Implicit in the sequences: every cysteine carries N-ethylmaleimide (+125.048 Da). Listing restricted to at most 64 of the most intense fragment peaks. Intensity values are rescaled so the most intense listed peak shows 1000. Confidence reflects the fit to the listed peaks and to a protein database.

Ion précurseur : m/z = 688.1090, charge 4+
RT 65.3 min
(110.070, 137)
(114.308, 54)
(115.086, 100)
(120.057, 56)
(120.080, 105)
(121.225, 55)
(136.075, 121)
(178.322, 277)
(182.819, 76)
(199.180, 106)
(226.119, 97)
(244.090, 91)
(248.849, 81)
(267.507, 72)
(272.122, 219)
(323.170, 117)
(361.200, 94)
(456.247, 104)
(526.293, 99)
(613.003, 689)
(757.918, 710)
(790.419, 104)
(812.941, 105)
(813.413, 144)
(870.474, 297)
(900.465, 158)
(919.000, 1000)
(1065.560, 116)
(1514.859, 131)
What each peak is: 526.293 = y4+ | 757.918 = y13++ | 870.474 = y15++ +PQ | 919.000 = y16++ +P | 613.003 = y16+++ | 272.122 = b3+ +AAE | 456.247 = b5+ +LA | 812.941 = y14-H2O++ | 115.086 = a2+ | 226.119 = internal PQ | 244.090 = internal DQ | 323.170 = internal PPQ | 110.070 = imm H
Possible identities:
#1 AAELADQVDPPQPQSLHELAILHEK: very likely
Calculated mass: 2748.4083 Da
Intensity explained: 68%
Bond coverage: 6 of 24
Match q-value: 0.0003

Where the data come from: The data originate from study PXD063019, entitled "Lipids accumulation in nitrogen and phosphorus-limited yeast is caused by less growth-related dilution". Organisms in this study: Yarrowia lipolytica and Rhodotorula toruloides. Sample details: strain: IFO0880; material: cells; method: label-free data-dependent acquisition, Orbitrap Fusion Lumos. The proteins were cleaved with trypsin. The experiment used HCD for fragmentation.